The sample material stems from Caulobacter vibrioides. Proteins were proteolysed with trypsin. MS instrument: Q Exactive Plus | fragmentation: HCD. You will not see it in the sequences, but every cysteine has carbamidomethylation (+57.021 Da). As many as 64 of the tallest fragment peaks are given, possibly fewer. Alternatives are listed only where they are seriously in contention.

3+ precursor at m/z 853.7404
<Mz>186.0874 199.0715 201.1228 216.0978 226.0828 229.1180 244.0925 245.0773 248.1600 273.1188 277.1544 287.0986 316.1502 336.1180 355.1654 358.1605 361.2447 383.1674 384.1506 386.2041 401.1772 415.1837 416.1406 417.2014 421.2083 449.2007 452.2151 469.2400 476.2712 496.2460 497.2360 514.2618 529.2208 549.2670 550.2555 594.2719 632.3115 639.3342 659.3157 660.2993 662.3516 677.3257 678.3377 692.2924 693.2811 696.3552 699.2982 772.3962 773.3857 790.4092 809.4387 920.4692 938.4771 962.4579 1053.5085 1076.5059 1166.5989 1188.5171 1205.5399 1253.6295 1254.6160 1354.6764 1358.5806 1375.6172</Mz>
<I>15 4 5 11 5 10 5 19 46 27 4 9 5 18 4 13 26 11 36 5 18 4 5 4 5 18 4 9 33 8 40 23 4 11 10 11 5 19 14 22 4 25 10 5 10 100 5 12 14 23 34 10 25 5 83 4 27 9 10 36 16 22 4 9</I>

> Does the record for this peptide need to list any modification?
No.

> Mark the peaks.
248.16 = y2, 361.24 = y3, 476.27 = y4, 639.33 = y5, 696.36 = y6, 809.44 = y7, 938.48 = y8, 1053.51 = y9, 1166.60 = y10, 1253.63 = y11, 1354.68 = y12, 216.10 = b2, 273.12 = b3, 401.18 = b4, 514.26 = b5, 677.33 = b6, 790.41 = b7, 962.46 = b9, 1076.51 = b10, 1205.54 = b11, 920.47 = y8-H2O, 199.07 = b2-NH3, 383.17 = b4-H2O, 384.15 = b4-NH3, 496.25 = b5-H2O, 497.24 = b5-NH3, 659.32 = b6-H2O, 660.30 = b6-NH3, 772.40 = b7-H2O, 773.39 = b7-NH3, 1188.52 = b11-NH3, 1375.62 = b13-H2O, 186.09 = internal GQ, 201.12 = internal SI, 226.08 = internal NE-H2O, 229.12 = internal ID, 244.09 = internal NE, 245.08 = internal DE, 277.15 = internal LY, 287.10 = internal GDN, 316.15 = internal SID, 336.12 = internal GYD, 358.16 = internal IDE, 386.20 = internal SGQL, 415.18 = internal DELG, 416.14 = internal GDNE, 449.20 = internal YLGD

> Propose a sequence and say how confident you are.
QSGQLYLGDNETSIDELGYDITK
Match probability: 99%
Other contenders: nothing close